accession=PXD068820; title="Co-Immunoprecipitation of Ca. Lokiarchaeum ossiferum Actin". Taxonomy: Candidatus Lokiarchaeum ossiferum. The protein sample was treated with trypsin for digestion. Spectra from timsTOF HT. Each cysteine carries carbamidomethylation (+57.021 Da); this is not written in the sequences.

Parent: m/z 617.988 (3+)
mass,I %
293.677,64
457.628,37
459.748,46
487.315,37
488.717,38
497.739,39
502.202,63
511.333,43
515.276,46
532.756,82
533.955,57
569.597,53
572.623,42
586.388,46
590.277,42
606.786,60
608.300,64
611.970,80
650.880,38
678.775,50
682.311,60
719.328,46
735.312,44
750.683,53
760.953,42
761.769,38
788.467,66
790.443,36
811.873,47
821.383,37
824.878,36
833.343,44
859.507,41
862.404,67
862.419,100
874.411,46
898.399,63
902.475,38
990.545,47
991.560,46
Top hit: RPTMNYVMAAMVILNK 90%
Modifications: none
Elemental formula: C81H138N22O21S3
Share of listed intensity explained: 23%
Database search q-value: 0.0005
Source protein: DNA/RNA-binding protein Alba (albA, A0ABY6HSQ8)
Organism: Candidatus Lokiarchaeum
Precursor neutral mass: 1850.942 Da
Assigned peaks:
  487.315 y4
  586.388 y5
  788.467 y7
  859.507 y8
  990.545 y9
  862.419 b7
  532.756 b9(2+)
  488.717 b8-NH3(2+)